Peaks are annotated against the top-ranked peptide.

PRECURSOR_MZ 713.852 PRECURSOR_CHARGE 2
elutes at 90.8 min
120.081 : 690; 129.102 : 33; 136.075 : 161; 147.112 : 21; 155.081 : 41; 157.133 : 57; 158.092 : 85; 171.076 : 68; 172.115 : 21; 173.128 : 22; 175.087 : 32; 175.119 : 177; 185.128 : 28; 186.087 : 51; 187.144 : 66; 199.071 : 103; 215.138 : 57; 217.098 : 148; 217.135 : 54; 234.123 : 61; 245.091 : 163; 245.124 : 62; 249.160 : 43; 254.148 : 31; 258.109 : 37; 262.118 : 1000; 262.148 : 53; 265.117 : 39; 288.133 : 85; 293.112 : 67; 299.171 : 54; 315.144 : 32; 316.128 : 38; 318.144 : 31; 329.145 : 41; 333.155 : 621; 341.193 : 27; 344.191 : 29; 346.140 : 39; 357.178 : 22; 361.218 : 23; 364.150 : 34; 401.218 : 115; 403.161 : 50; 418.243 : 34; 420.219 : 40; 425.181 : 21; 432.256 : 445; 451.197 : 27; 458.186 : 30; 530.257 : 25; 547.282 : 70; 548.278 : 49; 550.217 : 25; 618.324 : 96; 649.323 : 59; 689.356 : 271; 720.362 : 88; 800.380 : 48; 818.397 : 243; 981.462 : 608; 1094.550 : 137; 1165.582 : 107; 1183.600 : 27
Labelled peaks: {"262.118": "b2", "120.081": "immonium F", "333.155": "b3", "981.462": "y9", "432.256": "y4", "689.356": "y7", "818.397": "y8", "175.119": "y1", "245.091": "b2-NH3", "136.075": "immonium Y", "1094.550": "y10", "1165.582": "y11", "618.324": "y6", "158.092": "y1-NH3", "547.282": "y5", "293.112": "int(YE)", "245.124": "y2-NH3", "234.123": "a2", "157.133": "int(AI-CO)", "299.171": "int(NAI)", "262.148": "y2", "186.087": "int(NA)", "800.380": "y8-H2O", "329.145": "int(AADA)", "265.117": "int(YE-CO)", "346.140": "int(YEA-H2O)", "316.128": "b3-NH3", "258.109": "int(AAD)", "364.150": "int(YEA)", "315.144": "b3-H2O", "344.191": "y3-NH3", "185.128": "int(AI)", "530.257": "y5-NH3", "361.218": "y3", "357.178": "int(ADAV)"}
Peptide candidates:
#1 FNAIYEAADAVSR	very high, 99%
Chemical formula: C63H95N17O21; Backbone bonds with an ion: 11 of 12; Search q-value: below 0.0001; From protein: Exported protein (PMI1199, B4ETS9); Protein's organism: Proteus mirabilis; Precursor neutral mass: 1425.689 Da; Order not shown by the fragments: F1-N2

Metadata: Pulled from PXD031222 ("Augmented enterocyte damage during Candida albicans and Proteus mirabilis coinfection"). Organisms in this study: Candida albicans and Proteus mirabilis HI4320. Recorded for this sample: strain: HI4320; medium: KBM cell culture medium; treatment: none (unconditioned medium); time: 5 h. The enzyme used for digestion was trypsin. The mass spectrometer used for acquisition was Q Exactive HF.